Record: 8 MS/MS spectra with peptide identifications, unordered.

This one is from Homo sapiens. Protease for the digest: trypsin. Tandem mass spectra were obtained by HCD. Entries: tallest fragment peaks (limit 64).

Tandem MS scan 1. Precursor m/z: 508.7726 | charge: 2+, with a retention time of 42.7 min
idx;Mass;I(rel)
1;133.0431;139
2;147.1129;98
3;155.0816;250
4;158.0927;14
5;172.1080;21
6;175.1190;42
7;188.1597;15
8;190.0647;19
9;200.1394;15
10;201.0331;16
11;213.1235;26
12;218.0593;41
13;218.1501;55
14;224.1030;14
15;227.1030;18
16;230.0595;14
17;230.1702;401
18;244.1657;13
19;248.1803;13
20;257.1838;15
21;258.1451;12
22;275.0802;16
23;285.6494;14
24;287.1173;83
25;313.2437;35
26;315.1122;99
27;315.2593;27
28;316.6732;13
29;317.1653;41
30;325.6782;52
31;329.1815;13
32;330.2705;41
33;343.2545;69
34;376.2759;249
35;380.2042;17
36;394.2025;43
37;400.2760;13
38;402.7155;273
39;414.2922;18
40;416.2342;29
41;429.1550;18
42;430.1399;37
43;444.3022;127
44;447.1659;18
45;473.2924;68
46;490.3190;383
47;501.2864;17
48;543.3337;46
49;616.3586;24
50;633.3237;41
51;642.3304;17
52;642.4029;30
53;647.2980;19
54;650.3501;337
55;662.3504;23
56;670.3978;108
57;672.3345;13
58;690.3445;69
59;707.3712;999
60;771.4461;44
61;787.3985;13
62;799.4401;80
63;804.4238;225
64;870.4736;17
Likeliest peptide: [Acetyl]-AVPGC[Carbamidomethyl]NK[TMT6plex] (99%)
Precursor mass error: -1.7 ppm
Share of listed intensity explained: 72%
Cleavages seen: 5 of 6
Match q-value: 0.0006
Stretches of unproven order: A1-V2
Identified fragments: {"376.2759": "y1", "490.3190": "y2", "650.3501": "y3", "707.3712": "y4", "804.4238": "y5", "402.7155": "y5 2+", "213.1235": "b2", "473.2924": "y2-NH3", "633.3237": "y3-NH3", "690.3445": "y4-NH3", "787.3985": "y5-NH3", "394.2025": "y5-NH3 2+", "155.0816": "int(PG)", "190.0647": "int(GC[Carbamidomethyl]-CO)", "218.0593": "int(GC[Carbamidomethyl])", "275.0802": "int(C[Carbamidomethyl]N)", "315.1122": "int(PGC[Carbamidomethyl])", "429.1550": "int(PGC[Carbamidomethyl]N)", "133.0431": "Imm-C(cam)", "230.1702": "cleaved tag"}

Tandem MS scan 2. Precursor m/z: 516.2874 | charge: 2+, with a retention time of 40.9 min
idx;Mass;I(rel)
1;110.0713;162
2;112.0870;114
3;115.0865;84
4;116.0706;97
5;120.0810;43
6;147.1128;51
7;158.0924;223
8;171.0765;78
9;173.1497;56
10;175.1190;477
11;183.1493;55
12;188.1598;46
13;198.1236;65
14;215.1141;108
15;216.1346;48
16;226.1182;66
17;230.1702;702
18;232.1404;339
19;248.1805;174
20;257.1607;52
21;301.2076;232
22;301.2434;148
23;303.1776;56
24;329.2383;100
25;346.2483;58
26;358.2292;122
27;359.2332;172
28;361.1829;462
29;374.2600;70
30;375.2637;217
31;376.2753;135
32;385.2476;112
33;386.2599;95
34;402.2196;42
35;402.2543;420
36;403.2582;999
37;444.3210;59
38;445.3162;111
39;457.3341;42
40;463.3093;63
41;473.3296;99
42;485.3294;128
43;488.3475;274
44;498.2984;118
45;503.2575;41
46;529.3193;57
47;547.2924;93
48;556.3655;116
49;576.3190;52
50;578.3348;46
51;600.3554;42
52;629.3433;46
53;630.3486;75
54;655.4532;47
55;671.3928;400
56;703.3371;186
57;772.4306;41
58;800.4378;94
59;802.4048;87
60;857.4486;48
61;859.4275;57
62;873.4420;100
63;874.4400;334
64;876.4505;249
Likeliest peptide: [TMT6plex]-VGVADEGR (99%)
Precursor mass error: -0.7 ppm
Share of listed intensity explained: 39%
Cleavages seen: 7 of 7
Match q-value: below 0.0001
Stretches of unproven order: none
Identified fragments: {"175.1190": "y1", "232.1404": "y2", "361.1829": "y3", "703.3371": "y7", "329.2383": "b1", "386.2599": "b2", "485.3294": "b3", "556.3655": "b4", "671.3928": "b5", "800.4378": "b6", "857.4486": "b7", "158.0924": "y1-NH3", "215.1141": "y2-NH3", "301.2434": "a1", "457.3341": "a3", "112.0870": "Imm-R-NH3", "230.1702": "cleaved tag"}

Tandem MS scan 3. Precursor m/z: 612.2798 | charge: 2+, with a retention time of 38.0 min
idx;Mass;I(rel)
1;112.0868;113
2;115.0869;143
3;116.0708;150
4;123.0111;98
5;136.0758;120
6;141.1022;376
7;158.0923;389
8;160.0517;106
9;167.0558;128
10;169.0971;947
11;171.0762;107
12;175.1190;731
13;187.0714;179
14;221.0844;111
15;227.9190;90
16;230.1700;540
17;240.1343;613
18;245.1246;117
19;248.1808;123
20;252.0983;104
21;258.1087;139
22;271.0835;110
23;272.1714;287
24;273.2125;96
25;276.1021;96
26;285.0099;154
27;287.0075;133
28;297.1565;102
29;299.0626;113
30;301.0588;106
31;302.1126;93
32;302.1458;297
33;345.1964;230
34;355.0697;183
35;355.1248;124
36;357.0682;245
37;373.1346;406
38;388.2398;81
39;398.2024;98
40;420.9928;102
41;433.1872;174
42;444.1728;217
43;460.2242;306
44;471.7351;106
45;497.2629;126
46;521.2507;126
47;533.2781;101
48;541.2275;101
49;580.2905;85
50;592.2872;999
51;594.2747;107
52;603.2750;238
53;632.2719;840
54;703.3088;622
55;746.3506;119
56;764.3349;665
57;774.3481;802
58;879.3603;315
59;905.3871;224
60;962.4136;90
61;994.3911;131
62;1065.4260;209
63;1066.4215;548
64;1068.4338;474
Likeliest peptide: [TMT6plex]-DDGDAAMGSR (99%)
Precursor mass error: -0.0 ppm
Share of listed intensity explained: 52%
Cleavages seen: 8 of 9
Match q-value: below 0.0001
Stretches of unproven order: G3-D4
Identified fragments: {"175.1190": "y1", "521.2507": "y5", "592.2872": "y6", "764.3349": "y8", "879.3603": "y9", "345.1964": "b1", "460.2242": "b2", "632.2719": "b4", "703.3088": "b5", "774.3481": "b6", "905.3871": "b7", "962.4136": "b8", "158.0923": "y1-NH3", "245.1246": "y2-NH3", "302.1458": "y3-NH3", "433.1872": "y4-NH3", "746.3506": "a6", "603.2750": "precursor-H2O 2+", "187.0714": "int(DA)", "258.1087": "int(DAA)", "276.1021": "int(MGS)", "112.0868": "Imm-R-NH3", "230.1700": "cleaved tag"}

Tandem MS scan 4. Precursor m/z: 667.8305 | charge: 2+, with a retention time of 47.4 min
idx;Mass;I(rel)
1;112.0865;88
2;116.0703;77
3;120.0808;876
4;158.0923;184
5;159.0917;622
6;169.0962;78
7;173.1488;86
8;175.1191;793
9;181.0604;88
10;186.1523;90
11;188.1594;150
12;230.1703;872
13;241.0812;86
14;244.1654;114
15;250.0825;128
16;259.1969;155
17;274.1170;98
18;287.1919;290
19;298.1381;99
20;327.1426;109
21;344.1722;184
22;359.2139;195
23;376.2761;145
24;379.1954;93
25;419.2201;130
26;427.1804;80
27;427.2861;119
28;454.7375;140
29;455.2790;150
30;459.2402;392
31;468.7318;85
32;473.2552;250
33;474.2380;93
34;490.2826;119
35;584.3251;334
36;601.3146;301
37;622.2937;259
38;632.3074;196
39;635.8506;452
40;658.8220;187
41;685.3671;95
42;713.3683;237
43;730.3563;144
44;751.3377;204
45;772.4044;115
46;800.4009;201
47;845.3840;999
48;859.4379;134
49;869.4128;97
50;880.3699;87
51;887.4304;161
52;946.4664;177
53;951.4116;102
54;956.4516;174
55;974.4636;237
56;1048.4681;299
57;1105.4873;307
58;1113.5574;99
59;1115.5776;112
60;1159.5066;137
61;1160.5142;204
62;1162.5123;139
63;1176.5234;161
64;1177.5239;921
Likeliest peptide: [TMT6plex]-GPAEESSSWR (99%)
Precursor mass error: -0.1 ppm
Share of listed intensity explained: 45%
Cleavages seen: 9 of 9
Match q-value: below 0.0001
Stretches of unproven order: none
Identified fragments: {"175.1191": "y1", "622.2937": "y5", "751.3377": "y6", "951.4116": "y8", "1048.4681": "y9", "287.1919": "b1", "455.2790": "b3", "584.3251": "b4", "713.3683": "b5", "800.4009": "b6", "887.4304": "b7", "974.4636": "b8", "158.0923": "y1-NH3", "344.1722": "y2-NH3", "869.4128": "b7-H2O", "956.4516": "b8-H2O", "259.1969": "a1", "427.2861": "a3", "772.4044": "a6", "859.4379": "a7", "946.4664": "a8", "658.8220": "precursor-H2O 2+", "298.1381": "int(PAE)", "427.1804": "int(PAEE)", "112.0865": "Imm-R-NH3", "159.0917": "Imm-W", "230.1703": "cleaved tag"}

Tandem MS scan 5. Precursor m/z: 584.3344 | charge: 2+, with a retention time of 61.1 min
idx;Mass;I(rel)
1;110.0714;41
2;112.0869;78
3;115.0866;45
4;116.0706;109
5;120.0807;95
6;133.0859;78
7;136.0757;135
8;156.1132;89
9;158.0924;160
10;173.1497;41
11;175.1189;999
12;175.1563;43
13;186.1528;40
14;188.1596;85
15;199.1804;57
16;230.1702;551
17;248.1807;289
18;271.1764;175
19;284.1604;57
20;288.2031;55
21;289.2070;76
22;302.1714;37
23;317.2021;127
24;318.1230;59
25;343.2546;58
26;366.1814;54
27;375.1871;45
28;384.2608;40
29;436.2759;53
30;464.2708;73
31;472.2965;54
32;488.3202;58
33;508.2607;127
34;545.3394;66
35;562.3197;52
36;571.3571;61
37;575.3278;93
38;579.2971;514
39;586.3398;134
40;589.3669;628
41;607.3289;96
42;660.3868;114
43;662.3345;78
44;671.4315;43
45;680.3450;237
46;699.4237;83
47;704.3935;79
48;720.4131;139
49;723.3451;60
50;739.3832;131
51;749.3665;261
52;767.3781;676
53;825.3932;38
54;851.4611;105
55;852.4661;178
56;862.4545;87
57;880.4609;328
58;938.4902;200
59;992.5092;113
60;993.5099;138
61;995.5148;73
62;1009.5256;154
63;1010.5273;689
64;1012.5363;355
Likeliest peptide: [TMT6plex]-SFDTSLIR (99%)
Precursor mass error: +3.8 ppm
Share of listed intensity explained: 60%
Cleavages seen: 7 of 7
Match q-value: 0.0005
Stretches of unproven order: none
Identified fragments: {"175.1189": "y1", "288.2031": "y2", "488.3202": "y4", "589.3669": "y5", "704.3935": "y6", "851.4611": "y7", "317.2021": "b1", "464.2708": "b2", "579.2971": "b3", "680.3450": "b4", "767.3781": "b5", "880.4609": "b6", "158.0924": "y1-NH3", "271.1764": "y2-NH3", "384.2608": "y3-NH3", "571.3571": "y5-H2O", "662.3345": "b4-H2O", "749.3665": "b5-H2O", "862.4545": "b6-H2O", "289.2070": "a1", "436.2759": "a2", "739.3832": "a5", "852.4661": "a6", "575.3278": "precursor-H2O 2+", "284.1604": "int(TSL-H2O)", "302.1714": "int(TSL)", "112.0869": "Imm-R-NH3", "120.0807": "Imm-F", "230.1702": "cleaved tag"}

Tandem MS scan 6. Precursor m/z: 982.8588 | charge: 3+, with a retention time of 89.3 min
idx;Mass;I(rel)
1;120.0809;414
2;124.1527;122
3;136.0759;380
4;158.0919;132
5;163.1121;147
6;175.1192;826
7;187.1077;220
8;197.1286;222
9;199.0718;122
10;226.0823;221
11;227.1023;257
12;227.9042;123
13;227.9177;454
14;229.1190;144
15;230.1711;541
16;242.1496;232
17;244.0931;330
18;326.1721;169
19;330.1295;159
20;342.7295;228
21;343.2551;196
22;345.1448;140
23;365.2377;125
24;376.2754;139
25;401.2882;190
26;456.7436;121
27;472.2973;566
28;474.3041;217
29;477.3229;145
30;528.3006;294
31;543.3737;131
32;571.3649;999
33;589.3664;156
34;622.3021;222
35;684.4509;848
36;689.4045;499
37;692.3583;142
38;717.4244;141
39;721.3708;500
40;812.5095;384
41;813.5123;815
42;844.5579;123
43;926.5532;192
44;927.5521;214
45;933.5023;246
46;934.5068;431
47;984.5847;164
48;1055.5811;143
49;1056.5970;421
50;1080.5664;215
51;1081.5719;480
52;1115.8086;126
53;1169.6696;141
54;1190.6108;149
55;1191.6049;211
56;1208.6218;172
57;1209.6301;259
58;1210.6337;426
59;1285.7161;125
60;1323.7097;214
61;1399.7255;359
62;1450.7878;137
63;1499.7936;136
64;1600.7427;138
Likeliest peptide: [TMT6plex]-IEVLQNELDDVQLQFSEQSTLIR (99%)
Precursor mass error: -0.1 ppm
Share of listed intensity explained: 40%
Cleavages seen: 13 of 22
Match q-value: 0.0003
Stretches of unproven order: E7-L13, S16-E17, S19-T20
Identified fragments: {"175.1192": "y1", "401.2882": "y3", "589.3664": "y5", "717.4244": "y6", "933.5023": "y8", "1080.5664": "y9", "1208.6218": "y10", "343.2551": "b1", "472.2973": "b2", "571.3649": "b3", "684.4509": "b4", "812.5095": "b5", "926.5532": "b6", "158.0919": "y1-NH3", "1190.6108": "y10-H2O", "1191.6049": "y10-NH3", "543.3737": "a3", "330.1295": "int(DDV)", "120.0809": "Imm-F", "230.1711": "cleaved tag", "927.5521": "b6 iso1"}

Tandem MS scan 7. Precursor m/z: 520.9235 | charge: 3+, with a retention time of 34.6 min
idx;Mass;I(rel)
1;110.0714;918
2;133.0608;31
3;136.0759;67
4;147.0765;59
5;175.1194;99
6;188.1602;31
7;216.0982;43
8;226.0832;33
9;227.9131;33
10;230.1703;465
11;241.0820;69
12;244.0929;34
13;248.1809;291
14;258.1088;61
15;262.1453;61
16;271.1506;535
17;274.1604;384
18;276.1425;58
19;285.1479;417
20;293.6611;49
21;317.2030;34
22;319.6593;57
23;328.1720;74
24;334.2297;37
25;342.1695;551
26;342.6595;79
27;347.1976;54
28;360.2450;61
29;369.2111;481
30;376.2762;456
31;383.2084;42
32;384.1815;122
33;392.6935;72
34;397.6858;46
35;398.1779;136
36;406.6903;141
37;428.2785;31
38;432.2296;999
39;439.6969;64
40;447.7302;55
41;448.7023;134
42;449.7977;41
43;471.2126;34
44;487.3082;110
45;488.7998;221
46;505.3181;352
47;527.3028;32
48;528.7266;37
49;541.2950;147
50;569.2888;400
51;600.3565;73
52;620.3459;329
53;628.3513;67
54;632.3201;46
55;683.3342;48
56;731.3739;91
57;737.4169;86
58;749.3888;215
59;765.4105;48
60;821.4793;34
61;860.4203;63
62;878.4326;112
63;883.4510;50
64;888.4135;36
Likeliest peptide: [TMT6plex]-SDHNEEDEK[TMT6plex] (99%)
Precursor mass error: +1.1 ppm
Share of listed intensity explained: 62%
Cleavages seen: 8 of 8
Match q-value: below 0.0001
Stretches of unproven order: none
Identified fragments: {"376.2762": "y1", "505.3181": "y2", "620.3459": "y3", "749.3888": "y4", "878.4326": "y5", "317.2030": "b1", "432.2296": "b2", "569.2888": "b3", "285.1479": "b3 2+", "683.3342": "b4", "342.1695": "b4 2+", "406.6903": "b5 2+", "471.2126": "b6 2+", "528.7266": "b7 2+", "487.3082": "y2-H2O", "731.3739": "y4-H2O", "860.4203": "y5-H2O", "276.1425": "b3-H2O 2+", "397.6858": "b5-H2O 2+", "398.1779": "b5-NH3 2+", "541.2950": "a3", "216.0982": "int(NE-CO)", "226.0832": "int(NE-H2O)", "244.0929": "int(NE)", "110.0714": "Imm-H", "230.1703": "cleaved tag"}

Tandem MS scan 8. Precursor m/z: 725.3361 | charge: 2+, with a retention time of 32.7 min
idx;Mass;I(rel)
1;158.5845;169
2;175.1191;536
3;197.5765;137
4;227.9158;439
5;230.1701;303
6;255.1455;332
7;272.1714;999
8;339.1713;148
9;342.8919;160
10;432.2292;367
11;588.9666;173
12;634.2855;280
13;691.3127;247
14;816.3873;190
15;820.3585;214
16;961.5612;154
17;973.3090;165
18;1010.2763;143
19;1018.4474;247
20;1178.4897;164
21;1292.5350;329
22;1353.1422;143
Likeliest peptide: [TMT6plex]-SDSDGEQTEPR (99%)
Precursor mass error: -0.4 ppm
Share of listed intensity explained: 64%
Cleavages seen: 6 of 10
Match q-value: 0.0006
Stretches of unproven order: S1-D2, S3-D4, Q7-E9
Identified fragments: {"175.1191": "y1", "272.1714": "y2", "816.3873": "y7", "1018.4474": "y9", "432.2292": "b2", "634.2855": "b4", "691.3127": "b5", "820.3585": "b6", "1178.4897": "b9", "255.1455": "y2-NH3", "230.1701": "cleaved tag"}